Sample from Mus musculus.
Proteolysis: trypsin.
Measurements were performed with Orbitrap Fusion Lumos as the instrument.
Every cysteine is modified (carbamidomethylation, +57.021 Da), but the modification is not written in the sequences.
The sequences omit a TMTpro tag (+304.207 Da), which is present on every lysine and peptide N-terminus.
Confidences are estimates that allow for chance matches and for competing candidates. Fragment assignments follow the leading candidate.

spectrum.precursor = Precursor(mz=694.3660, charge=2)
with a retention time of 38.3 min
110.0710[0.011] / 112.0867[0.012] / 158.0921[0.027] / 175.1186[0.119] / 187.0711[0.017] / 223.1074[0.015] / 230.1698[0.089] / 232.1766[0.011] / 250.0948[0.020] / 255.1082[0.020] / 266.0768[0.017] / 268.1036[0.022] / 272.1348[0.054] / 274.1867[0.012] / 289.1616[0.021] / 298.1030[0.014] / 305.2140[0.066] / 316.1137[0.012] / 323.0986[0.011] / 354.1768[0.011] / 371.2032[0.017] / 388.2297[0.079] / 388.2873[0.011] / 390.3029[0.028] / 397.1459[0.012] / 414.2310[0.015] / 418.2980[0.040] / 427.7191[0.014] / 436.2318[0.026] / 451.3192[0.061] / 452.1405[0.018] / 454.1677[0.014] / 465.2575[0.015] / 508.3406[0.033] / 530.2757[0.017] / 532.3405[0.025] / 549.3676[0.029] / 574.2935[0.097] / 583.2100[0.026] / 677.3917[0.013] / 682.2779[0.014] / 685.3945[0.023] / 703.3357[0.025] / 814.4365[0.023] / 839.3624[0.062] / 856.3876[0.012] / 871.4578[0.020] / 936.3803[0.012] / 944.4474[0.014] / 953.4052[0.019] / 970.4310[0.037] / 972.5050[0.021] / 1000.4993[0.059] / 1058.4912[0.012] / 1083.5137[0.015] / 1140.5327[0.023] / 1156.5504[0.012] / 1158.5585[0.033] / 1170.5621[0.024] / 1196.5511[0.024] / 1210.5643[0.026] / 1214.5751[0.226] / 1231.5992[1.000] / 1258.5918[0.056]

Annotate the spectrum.
immonium H at 110.0710, immonium R-NH3 at 112.0867, y1-NH3 at 158.0921, y1 at 175.1186, y2-NH3 at 272.1348, y2 at 289.1616, internal EGE-H2O at 298.1030, tag ion at 305.2140, internal EGE at 316.1137, y3-NH3 at 371.2032, y3 at 388.2297, a1 at 390.3029, internal NH[Oxidation]E at 397.1459, b1 at 418.2980, b5-NH3++ at 427.7191, b5++ at 436.2318, internal NH[Oxidation]EG at 454.1677, b2 at 532.3405, y5 at 574.2935, b3 at 685.3945, y6 at 703.3357, b4 at 814.4365, y7-NH3 at 839.3624, y7 at 856.3876, b5 at 871.4578, y8-NH3 at 953.4052, y8 at 970.4310, a6 at 972.5050, b6 at 1000.4993

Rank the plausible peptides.
INH[Oxidation]EGEVNR
Reliability: 90%